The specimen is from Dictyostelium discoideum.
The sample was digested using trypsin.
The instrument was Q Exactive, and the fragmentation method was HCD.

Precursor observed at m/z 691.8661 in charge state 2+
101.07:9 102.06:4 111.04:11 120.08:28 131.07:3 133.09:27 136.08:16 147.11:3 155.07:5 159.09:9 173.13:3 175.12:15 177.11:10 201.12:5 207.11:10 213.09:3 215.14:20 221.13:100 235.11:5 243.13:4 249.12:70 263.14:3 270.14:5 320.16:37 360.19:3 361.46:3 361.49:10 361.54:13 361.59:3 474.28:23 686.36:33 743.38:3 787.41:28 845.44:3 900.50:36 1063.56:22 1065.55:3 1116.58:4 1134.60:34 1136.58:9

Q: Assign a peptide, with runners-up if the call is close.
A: TFAYLTPDLWR [0.99]

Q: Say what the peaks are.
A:
* 120.08 = immonium F
* 136.08 = immonium Y
* 159.09 = immonium W
* 175.12 = y1+
* 207.11 = internal AY-CO
* 213.09 = internal PD
* 215.14 = internal LT
* 221.13 = a2+
* 235.11 = internal AY
* 249.12 = b2+
* 320.16 = b3+
* 474.28 = y3+
* 686.36 = y5+
* 787.41 = y6+
* 900.50 = y7+
* 1063.56 = y8+
* 1134.60 = y9+

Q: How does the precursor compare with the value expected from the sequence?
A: Theory gives m/z 691.8588; the error is then +10.6 ppm.

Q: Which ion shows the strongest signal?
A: The ion a2+ accounts for m/z 221.13: the first 2 residues (TF), charge 1+, minus CO.

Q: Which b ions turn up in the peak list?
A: b2 and b3.